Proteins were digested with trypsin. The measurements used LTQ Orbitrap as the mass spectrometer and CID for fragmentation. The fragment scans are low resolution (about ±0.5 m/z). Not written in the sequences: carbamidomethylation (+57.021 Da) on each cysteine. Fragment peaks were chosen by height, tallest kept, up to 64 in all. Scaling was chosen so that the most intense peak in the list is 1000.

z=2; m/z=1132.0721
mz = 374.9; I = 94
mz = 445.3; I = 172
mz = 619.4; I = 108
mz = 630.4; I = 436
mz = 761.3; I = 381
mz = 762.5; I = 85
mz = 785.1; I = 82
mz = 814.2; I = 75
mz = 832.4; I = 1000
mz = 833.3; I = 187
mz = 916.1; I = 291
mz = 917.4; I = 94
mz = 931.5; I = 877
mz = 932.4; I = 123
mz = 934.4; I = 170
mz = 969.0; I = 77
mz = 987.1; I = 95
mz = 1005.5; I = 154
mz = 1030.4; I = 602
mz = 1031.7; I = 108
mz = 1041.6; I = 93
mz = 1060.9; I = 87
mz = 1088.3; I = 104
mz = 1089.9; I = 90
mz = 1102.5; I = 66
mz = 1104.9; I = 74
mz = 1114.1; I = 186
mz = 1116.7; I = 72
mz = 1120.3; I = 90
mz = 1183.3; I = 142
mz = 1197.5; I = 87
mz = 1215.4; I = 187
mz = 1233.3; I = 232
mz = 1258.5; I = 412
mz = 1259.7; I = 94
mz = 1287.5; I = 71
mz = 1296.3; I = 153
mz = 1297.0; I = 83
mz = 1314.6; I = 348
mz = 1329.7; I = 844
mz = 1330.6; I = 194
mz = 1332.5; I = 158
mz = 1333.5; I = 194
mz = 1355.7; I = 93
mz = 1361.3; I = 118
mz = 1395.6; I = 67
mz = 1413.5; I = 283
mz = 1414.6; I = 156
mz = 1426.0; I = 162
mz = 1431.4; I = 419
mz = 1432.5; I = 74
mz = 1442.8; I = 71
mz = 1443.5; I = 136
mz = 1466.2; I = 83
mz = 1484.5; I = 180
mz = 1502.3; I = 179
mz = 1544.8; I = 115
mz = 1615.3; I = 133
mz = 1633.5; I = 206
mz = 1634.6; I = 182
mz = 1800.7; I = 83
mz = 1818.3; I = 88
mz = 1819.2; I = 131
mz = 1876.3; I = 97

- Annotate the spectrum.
  374.9	b4
445.3	y4
630.4	y6
761.3	y7
762.5	y7+i
814.2	y8-18
832.4	y8
833.3	y8+i
916.1	b9-18
931.5	y9
932.4	y9+i
934.4	b9
1005.5	b10
1030.4	y10
1102.5	b11-18
1120.3	b11
1215.4	b12-18
1233.3	b12
1258.5	y12
1259.7	y12+i
1314.6	b13-18
1329.7	y13
1330.6	y13+i
1332.5	b13
1413.5	b14-18
1414.6	b14-18+i
1431.4	b14
1432.5	b14+i
1442.8	y14
1484.5	b15-18
1633.5	b16
1634.6	b16+i
1800.7	b18-18

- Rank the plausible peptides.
  SGETEDTTIADLVVAMNAGQIK
Match confidence: 0.99
Runners-up: -

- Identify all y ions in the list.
  y4, y6, y7, y8, y9, y10, y12, y13 and y14.

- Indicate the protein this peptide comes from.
  Enolase 1 (eno1, Q88YH3), residues 372 to 393.

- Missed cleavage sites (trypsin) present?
  No missed cleavages.